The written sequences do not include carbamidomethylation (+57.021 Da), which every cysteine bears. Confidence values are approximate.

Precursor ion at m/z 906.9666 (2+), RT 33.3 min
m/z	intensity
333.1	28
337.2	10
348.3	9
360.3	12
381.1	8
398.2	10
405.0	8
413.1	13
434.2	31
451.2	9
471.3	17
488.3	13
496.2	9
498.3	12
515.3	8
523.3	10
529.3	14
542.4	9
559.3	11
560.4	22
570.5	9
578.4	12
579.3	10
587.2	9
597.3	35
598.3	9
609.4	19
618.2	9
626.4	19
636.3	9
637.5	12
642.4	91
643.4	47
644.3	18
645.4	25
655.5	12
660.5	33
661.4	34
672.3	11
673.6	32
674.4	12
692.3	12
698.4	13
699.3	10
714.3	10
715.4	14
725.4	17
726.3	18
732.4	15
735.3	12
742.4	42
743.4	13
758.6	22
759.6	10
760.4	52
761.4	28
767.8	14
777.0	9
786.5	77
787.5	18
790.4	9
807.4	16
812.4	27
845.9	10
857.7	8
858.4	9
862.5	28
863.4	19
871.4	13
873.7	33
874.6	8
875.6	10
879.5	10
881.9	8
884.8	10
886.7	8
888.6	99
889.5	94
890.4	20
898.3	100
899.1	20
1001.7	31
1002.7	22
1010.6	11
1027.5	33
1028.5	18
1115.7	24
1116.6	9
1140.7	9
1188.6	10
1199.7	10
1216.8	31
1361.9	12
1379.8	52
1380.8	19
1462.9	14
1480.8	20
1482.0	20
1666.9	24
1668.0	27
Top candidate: RIQQFLSQNTYTGEK
Match confidence: 0.99
Other possibilities: -
Calculated monoisotopic mass: 1811.9166 Da | Precursor error: +1.1 ppm | Bond coverage: 10 of 14 | Source protein: ATP synthase subunit beta (atpD, U1F213) | Location: 416-430 | Organism: Cutibacterium granulosum
Identified fragments: 333.1 -> y3; 434.2 -> y4; 597.3 -> y5; 698.4 -> y6; 812.4 -> y7; 1027.5 -> y9; 1140.7 -> y10; 398.2 -> b3; 673.6 -> b5; 786.5 -> b6; 873.7 -> b7; 1001.7 -> b8; 1115.7 -> b9; 1216.8 -> b10; 1379.8 -> b11; 1480.8 -> b12; 1666.9 -> b14; 1010.6 -> y9-NH3; 381.1 -> b3-NH3; 655.5 -> b5-H2O; 1199.7 -> b10-NH3; 1462.9 -> b12-H2O; 498.3 -> a4; 645.4 -> a5; 758.6 -> a6; 898.3 -> precursor-H2O²⁺; 598.3 -> y5 iso1; 674.4 -> b5 iso1; 787.5 -> b6 iso1; 874.6 -> b7 iso1; 1002.7 -> b8 iso1; 1028.5 -> y9 iso1; 1116.6 -> b9 iso1; 1380.8 -> b11 iso1; 1482.0 -> b12 iso1; 1668.0 -> b14 iso1

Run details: Organism: Cutibacterium granulosum DSM 20700. The protein sample was treated with trypsin for digestion. Mass spectrometer Orbitrap Fusion Lumos, fragmentation CID. MS2 resolution: low (0.5 m/z tolerance).